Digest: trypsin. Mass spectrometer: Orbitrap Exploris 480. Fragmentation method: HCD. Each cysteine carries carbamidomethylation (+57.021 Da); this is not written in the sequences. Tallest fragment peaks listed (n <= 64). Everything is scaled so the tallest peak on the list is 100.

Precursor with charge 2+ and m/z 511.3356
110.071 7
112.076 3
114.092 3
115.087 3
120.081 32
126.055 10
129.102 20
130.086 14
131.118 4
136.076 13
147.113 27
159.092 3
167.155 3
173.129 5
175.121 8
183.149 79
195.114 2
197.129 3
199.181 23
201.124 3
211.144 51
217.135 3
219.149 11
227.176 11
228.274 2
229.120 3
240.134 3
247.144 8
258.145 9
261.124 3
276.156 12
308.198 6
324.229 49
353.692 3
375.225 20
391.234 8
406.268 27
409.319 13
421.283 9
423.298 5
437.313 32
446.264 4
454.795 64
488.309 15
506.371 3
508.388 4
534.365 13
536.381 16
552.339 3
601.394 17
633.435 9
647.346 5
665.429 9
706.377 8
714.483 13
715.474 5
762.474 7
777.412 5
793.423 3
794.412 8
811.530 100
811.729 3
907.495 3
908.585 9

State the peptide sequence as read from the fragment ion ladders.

The precursor, m/z 511.3356 with charge state 2+, has neutral mass 1020.657 Da.

The y series goes from the C-terminus, and its starting value is water plus a proton (19.018):
y1 147.113: +128.095 = K
y2 276.156: +129.043 = E
y3 375.225: +99.069 = V
y4 488.309: +113.084 = L/I
y5 601.394: +113.085 = L/I
y6 714.483: +113.089 = L/I
y7 811.530: +97.047 = P
y8 908.585: +97.055 = P
Last y ion to whole peptide (MH+): 113.08 = L/I

b-ion series, N-terminus onward, starting at 1.007 (a proton):
b2 211.144: +210.137 = tentatively L/I + P, order unknown
b3 308.198: +97.054 = P
b4 421.283: +113.085 = L/I
b5 534.365: +113.082 = L/I

For the matched peptide, LPPLLIVEK, the calculated mass is 1020.658 Da. Note that the steps do not separate L from I.

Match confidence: high, 99%
Interpreted peaks:
811.530 y7
183.149 a2
454.795 y8 2+
211.144 b2
324.229 internal PLL
437.313 internal PLLI
147.113 y1
406.268 y7 2+
199.181 internal LL-CO
129.102 y1-H2O
375.225 y3
601.394 y5
536.381 internal PLLIV
488.309 y4
130.086 y1-NH3
534.365 b5
714.483 y6
276.156 y2
227.176 internal LL
421.283 b4
633.435 internal PPLLIV
258.145 y2-H2O
908.585 y8
665.429 internal PLLIVE
308.198 b3
506.371 a5
201.124 internal VE-CO
229.120 internal VE
195.114 internal PP